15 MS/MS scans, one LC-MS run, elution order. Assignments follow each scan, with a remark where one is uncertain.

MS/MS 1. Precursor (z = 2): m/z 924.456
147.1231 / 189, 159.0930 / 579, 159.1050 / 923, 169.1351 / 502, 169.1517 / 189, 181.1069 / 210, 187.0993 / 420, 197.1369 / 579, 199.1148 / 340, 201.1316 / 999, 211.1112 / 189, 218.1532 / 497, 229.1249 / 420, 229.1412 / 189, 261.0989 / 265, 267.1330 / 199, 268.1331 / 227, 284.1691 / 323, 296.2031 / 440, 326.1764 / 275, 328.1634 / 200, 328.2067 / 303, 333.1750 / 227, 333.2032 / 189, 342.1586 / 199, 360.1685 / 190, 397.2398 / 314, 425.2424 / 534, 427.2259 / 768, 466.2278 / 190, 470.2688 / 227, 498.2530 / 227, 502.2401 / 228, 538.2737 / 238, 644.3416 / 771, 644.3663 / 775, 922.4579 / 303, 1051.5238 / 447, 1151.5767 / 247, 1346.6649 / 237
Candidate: EVWSPVVEMFPTIDAK
Confidence in the match: fairly high, 90%
Mods: none
Matched intensity: 47%
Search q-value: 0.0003
Residues whose order the peaks leave open: E1-V2, W3-S4, P5-V7, M9-F10, P11-I13, A15-K16
Assigned peaks: a2 = 201.13 | y6 = 644.37 | internal-PTID = 427.23 | immonium W = 159.09 | internal-PVVE = 425.24 | y2 = 218.15 | y9 = 1051.52 | internal-PVV = 296.20 | b2 = 229.12 | y8 = 922.46 | y12 = 1346.66 | b4 = 502.24 | y3 = 333.18 | internal-PTIDA = 498.25 | b2-H2O = 211.11

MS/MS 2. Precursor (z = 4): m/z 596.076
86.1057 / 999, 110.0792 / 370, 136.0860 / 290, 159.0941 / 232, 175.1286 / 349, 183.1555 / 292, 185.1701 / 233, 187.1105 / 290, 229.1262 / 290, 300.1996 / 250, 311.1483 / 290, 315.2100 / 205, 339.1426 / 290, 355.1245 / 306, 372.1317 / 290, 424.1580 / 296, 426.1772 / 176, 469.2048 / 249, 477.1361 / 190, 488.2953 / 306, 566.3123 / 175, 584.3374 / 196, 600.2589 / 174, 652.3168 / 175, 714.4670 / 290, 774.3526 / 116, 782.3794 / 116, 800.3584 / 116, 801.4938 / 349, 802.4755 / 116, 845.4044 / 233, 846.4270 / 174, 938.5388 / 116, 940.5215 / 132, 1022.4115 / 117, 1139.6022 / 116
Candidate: QTC[Carbamidomethyl]MPLSVLLVSGGHSLILEAR
Confidence in the match: low, 60%
Assigned peaks: y7 = 801.49 | y4 = 488.30 | y2-NH3 = 229.13 | internal-SGGH = 339.14 | b3-H2O = 372.13 | y6 = 714.47 | internal-LSV = 300.20 | y5-NH3 = 584.34 | b5-H2O = 600.26 | b15-NH3++ = 782.38 | b7-H2O = 800.36 | y8 = 938.54 | y11 = 1139.60

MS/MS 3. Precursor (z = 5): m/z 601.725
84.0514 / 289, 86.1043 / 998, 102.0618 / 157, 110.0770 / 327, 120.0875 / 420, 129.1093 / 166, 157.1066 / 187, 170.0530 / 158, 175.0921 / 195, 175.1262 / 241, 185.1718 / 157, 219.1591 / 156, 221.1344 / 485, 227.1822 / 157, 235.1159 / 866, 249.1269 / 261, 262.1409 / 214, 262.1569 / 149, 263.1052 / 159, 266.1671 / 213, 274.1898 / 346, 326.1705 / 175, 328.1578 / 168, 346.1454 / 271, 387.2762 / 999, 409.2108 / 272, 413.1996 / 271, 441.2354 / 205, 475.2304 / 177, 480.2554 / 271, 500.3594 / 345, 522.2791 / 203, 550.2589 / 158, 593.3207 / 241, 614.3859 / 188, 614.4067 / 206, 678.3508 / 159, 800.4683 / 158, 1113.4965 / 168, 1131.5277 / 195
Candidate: SPLDHKPFEEYLHSQIAVIGENILVR
Confidence in the match: fairly high, 90%
Mods: none
Matched intensity: 31%
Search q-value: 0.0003
Residues whose order the peaks leave open: S1-D4, P7-I19, G20-E21
Assigned peaks: y3 = 387.28 | y2 = 274.19 | y4 = 500.36 | b4 = 413.20 | y1 = 175.13 | y5 = 614.41 | a5 = 522.28 | y1-H2O = 157.11 | internal-PLD = 326.17 | b6 = 678.35 | b5 = 550.26 | y7 = 800.47

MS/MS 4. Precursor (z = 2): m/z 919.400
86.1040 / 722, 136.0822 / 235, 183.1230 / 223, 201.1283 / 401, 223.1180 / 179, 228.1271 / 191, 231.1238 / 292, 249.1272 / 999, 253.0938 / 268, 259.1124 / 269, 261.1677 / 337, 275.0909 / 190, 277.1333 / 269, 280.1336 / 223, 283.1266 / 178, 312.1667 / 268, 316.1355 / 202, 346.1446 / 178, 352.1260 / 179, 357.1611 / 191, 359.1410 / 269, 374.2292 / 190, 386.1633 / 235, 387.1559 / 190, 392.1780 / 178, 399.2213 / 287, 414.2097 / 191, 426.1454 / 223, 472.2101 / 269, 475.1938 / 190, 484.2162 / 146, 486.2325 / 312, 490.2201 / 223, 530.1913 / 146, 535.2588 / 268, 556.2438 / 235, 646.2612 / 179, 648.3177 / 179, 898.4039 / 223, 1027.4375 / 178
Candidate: EFINC[Carbamidomethyl]FESYLDC[Carbamidomethyl]IK
Confidence in the match: fairly high, 90%
Mods: carbamidomethylation on C5 and carbamidomethylation on C12
Matched intensity: 27%
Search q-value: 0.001
Residues whose order the peaks leave open: E1-E7, D11-K14
Assigned peaks: a2 = 249.13 | b4-H2O = 486.23 | b2-H2O = 259.11 | y4 = 535.26 | y7 = 898.40 | b5-H2O = 646.26 | y5 = 648.32 | internal-YLD = 392.18 | b8 = 1027.44

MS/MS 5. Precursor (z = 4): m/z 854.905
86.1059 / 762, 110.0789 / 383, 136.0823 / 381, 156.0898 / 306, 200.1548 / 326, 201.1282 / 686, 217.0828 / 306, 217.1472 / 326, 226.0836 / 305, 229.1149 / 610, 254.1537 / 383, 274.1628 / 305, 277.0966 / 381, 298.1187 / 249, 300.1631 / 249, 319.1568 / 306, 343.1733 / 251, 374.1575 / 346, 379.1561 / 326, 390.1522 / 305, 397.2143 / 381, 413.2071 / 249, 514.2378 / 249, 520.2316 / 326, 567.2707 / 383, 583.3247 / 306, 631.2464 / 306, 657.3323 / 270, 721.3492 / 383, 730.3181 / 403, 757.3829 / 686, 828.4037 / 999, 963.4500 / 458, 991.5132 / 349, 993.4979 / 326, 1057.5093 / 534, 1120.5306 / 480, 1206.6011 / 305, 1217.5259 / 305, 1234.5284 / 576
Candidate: RTEIQEAYENIDIEDLIANEPMVVSM[Oxidation]SYK
Confidence in the match: medium, 75%
Also possible: RTEIQEAYENIDIEDLIANEPM[Oxidation]VVSMSYK, very low, 15%
Assigned peaks, taking the likeliest candidate: b7 = 828.40 | b6 = 757.38 | b10 = 1234.53 | y9 = 1057.51 | b9 = 1120.53 | y6 = 730.32 | y5-CH4SO = 567.27 | y3 = 397.21 | b8 = 991.51 | y9-H2O++ = 520.23 | y9-CH4SO = 993.50 | b10-NH3 = 1217.53

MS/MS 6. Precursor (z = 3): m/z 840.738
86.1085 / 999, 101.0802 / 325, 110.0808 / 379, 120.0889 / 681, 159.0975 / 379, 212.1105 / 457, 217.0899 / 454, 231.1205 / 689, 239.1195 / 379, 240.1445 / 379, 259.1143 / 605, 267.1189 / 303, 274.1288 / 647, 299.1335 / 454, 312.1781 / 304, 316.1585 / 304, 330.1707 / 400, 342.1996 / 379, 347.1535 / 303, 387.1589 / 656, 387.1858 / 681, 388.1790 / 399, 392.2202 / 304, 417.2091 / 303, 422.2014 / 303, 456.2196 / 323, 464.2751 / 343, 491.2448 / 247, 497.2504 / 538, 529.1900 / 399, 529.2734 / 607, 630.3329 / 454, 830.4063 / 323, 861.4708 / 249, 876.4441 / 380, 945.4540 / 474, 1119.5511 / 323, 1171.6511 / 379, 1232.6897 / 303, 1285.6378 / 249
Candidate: EFQAC[Carbamidomethyl]VSWNINLLDSLTHASSK
Confidence in the match: fairly high, 90%
Mods: carbamidomethylation on C5
Matched intensity: 26%
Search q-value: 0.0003
Residues whose order the peaks leave open: E1-I10, S15-L16, A19-K22
Assigned peaks: b3-H2O = 387.16 | y5 = 529.27 | b2-H2O = 259.11 | y9 = 945.45 | y6 = 630.33 | internal-LLD = 342.20 | y11 = 1171.65 | y8 = 830.41 | y4 = 392.22 | y12 = 1285.64

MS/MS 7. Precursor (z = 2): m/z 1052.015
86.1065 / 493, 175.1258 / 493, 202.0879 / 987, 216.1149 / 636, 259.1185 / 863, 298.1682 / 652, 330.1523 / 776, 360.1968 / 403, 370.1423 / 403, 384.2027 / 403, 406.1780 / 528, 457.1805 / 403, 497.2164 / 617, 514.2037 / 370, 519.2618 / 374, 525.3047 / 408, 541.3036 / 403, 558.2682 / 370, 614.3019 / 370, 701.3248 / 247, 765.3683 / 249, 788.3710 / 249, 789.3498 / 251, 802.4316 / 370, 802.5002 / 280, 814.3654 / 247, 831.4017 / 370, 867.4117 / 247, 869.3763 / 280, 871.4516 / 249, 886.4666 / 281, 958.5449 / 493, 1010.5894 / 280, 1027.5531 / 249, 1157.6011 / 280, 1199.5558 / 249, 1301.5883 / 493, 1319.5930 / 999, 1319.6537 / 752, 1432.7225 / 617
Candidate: NSGAILDIGSGC[Carbamidomethyl]GVLGLLC[Carbamidomethyl]AR
Confidence in the match: fairly high, 90%
Mods: carbamidomethylation on C12 and carbamidomethylation on C19
Matched intensity: 35%
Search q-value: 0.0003
Residues whose order the peaks leave open: N1-S2, G3-A4, I5-D7, G9-C12, G13-V14, L15-L17, C19-A20
Assigned peaks: b2 = 202.09 | b4 = 330.15 | y13 = 1319.65 | y14 = 1432.72 | y3 = 406.18 | y1 = 175.13 | y9 = 958.54 | b14 = 1301.59 | y4 = 519.26 | y7 = 802.43 | y15-H2O++ = 765.37

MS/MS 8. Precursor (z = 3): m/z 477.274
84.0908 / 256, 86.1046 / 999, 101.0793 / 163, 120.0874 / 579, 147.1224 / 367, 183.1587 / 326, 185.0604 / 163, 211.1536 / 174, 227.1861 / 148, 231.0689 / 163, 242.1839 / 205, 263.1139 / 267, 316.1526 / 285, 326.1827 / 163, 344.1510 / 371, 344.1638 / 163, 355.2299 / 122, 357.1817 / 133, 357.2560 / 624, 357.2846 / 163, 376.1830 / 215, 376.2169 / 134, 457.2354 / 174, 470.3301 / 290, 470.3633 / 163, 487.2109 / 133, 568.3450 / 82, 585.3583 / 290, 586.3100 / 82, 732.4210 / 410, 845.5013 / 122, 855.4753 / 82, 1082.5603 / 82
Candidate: DDIIQIFDLPLK
Confidence in the match: high, 99%
Mods: none
Matched intensity: 41%
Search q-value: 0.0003
Residues whose order the peaks leave open: P10-K12
Assigned peaks: y3 = 357.26 | y6 = 732.42 | b3 = 344.15 | y5 = 585.36 | y4 = 470.33 | a3 = 316.15 | internal-IFD = 376.18 | y2-H2O = 242.18 | b4 = 457.24 | b2 = 231.07 | internal-IIQ = 355.23 | y7 = 845.50 | y5-NH3 = 568.35

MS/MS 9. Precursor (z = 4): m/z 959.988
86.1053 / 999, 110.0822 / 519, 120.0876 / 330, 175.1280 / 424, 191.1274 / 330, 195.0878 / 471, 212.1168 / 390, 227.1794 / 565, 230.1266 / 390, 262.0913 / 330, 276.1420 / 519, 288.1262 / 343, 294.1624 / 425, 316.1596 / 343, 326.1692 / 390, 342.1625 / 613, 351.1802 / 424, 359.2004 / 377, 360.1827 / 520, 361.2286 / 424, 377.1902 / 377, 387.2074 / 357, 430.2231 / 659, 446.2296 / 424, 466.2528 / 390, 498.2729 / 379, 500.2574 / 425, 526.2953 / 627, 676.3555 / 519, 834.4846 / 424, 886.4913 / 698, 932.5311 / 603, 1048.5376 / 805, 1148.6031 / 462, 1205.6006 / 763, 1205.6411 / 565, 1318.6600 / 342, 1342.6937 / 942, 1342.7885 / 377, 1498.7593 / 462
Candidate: AFQTLGVFGTSVITC[Carbamidomethyl]ITAQNTQGVHGVYPLSVESVR
Confidence in the match: low, 60%
Assigned peaks: y12 = 1342.69 | y8 = 886.49 | b4-H2O = 430.22 | y11 = 1205.64 | internal-VYP = 360.18 | y6 = 676.36 | y10 = 1148.60 | y14 = 1498.76 | y14+++ = 500.26 | y3 = 361.23

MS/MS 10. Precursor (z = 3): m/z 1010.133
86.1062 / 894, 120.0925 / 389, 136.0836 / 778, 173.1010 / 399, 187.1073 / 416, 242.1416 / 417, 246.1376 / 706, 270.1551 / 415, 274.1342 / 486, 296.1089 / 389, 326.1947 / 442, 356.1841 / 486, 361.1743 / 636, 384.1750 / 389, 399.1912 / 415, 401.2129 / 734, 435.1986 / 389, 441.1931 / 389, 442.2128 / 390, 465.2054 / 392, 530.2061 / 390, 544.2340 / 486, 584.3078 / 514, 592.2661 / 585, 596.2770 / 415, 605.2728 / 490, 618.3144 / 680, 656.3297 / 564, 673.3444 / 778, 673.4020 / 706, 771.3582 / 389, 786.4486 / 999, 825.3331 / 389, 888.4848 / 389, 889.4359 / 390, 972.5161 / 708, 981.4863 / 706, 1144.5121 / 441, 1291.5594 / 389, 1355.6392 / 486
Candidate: LC[Carbamidomethyl]LEEVC[Carbamidomethyl]LNHELLNFYAYELSGGER
Confidence in the match: low, 60%
Assigned peaks: y9 = 981.49 | y6 = 618.31 | y3 = 361.17 | y10 = 1144.51 | y11 = 1291.56

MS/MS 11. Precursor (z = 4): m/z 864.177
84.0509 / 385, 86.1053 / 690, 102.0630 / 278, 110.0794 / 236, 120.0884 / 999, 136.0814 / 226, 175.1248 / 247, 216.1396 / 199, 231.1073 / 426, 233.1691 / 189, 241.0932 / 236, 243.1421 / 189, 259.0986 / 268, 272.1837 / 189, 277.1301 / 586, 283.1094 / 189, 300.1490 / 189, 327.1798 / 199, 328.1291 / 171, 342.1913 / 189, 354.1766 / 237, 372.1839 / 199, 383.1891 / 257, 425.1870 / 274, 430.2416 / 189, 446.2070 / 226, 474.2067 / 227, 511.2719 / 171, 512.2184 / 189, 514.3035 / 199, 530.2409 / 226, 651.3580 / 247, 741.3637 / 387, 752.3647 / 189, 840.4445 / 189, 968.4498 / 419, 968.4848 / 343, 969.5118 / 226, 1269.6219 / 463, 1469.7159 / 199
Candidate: EELFEIDTALLHGVC[Carbamidomethyl]GISSLGMIGAVSSHASPR
Confidence in the match: fairly high, 90%
Mods: carbamidomethylation on C15
Matched intensity: 24%
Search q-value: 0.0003
Residues whose order the peaks leave open: F4-S18, S19-L20, G21-I23, G24-A25, S27-H29, A30-P32
Assigned peaks: y13 = 1269.62 | y7 = 741.36 | y10 = 968.48 | b2 = 259.10 | y1 = 175.12 | b3-H2O = 354.18 | b3 = 372.18 | y15 = 1469.72 | y4 = 430.24 | y8 = 840.44

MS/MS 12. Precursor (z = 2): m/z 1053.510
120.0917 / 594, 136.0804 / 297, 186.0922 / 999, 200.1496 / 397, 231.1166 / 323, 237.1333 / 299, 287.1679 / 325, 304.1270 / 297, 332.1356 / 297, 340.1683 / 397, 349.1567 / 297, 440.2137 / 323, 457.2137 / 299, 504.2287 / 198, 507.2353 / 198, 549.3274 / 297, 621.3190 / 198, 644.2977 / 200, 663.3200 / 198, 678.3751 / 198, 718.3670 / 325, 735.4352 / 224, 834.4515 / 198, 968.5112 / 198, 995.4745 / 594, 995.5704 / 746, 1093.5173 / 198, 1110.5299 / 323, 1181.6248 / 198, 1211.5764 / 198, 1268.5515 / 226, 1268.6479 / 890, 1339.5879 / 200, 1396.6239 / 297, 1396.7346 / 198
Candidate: ANIFTYGAGTDFLWNIFR
Confidence in the match: fairly high, 90%
Mods: none
Matched intensity: 26%
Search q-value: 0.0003
Residues whose order the peaks leave open: A1-N2, I3-Y6, G7-D11, F12-W14, N15-R18
Assigned peaks: b2 = 186.09 | y7 = 995.57 | immonium Y = 136.08 | internal-YGAG = 349.16 | y4 = 549.33 | b11-H2O = 1093.52 | y12 = 1396.73

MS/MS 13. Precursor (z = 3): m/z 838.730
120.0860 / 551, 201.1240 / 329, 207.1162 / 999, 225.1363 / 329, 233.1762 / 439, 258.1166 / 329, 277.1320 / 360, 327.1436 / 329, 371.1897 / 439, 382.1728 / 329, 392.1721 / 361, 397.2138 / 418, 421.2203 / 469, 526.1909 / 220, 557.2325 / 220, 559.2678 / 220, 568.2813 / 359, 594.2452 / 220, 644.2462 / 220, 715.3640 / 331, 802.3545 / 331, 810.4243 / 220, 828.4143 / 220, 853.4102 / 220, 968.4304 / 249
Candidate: AYFLEQTDSEIFELIFEEYK
Confidence in the match: fairly high, 90%
Mods: none
Matched intensity: 40%
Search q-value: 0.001
Residues whose order the peaks leave open: A1-F3, L4-T7, S9-L14, I15-F16, E17-K20
Assigned peaks: a2 = 207.12 | y3-H2O = 421.22 | internal-LEQ = 371.19 | y4 = 568.28 | b3 = 382.17 | b8 = 968.43 | y6-H2O = 810.42 | y6 = 828.41 | b7 = 853.41

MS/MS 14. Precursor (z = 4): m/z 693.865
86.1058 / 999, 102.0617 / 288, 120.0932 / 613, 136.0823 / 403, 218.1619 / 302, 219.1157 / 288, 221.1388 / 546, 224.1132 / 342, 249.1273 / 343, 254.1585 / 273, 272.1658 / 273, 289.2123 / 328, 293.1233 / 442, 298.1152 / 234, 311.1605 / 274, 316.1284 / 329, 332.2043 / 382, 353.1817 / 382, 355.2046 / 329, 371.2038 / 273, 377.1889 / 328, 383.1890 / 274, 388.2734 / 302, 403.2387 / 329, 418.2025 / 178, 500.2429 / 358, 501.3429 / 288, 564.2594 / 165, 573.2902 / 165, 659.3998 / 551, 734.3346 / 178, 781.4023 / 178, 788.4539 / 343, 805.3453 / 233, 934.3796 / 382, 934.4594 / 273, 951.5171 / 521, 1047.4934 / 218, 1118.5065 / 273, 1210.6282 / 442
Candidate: TFQLEDAEIAIFALGTTYESAIVAAK
Confidence in the match: fairly high, 90%
Mods: none
Matched intensity: 37%
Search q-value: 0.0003
Residues whose order the peaks leave open: T1-F2, L4-D6, I11-L14, G15-T17, S20-A21, I22-K26
Assigned peaks: y7 = 659.40 | y9 = 951.52 | y12 = 1210.63 | b8 = 934.38 | b2 = 249.13 | y8 = 788.45 | internal-AIFA = 403.24 | b3 = 377.19 | y5 = 501.34 | y3-NH3 = 272.17 | y9-NH3 = 934.46 | b10 = 1118.51 | b7 = 805.35 | b9 = 1047.49 | b6 = 734.33

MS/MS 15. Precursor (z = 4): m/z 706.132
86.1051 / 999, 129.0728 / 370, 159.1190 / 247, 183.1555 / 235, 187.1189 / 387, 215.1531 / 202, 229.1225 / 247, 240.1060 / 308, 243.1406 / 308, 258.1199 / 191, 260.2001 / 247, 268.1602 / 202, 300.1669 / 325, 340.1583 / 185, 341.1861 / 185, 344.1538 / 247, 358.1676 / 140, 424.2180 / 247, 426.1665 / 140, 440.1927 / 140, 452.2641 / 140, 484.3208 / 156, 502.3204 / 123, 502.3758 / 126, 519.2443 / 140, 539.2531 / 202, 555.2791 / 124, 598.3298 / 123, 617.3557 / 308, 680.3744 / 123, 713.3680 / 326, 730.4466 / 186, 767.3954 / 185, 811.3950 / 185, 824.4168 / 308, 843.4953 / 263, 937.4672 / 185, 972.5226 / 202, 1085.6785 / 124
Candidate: EQIADPLGISVEDAAAGVIELLDLELK
Confidence in the match: fairly high, 90%
Mods: none
Matched intensity: 39%
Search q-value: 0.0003
Residues whose order the peaks leave open: E1-L7, S10-V18, L24-E25, L26-K27
Assigned peaks: y5-H2O++ = 300.17 | b2-H2O = 240.11 | y5 = 617.36 | b8 = 824.42 | y7 = 843.50 | y2 = 260.20 | b4-H2O = 424.22 | b5-H2O = 539.25 | y8 = 972.52 | y6 = 730.45 | b7 = 767.40 | b9 = 937.47 | y4-H2O = 484.32 | internal-DLE = 358.17 | y9 = 1085.68 | y4 = 502.32

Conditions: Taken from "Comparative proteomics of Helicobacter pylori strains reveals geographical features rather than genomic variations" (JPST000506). Recorded for this sample: organism: Helicobacter pylori. Peptides were generated by digestion with trypsin.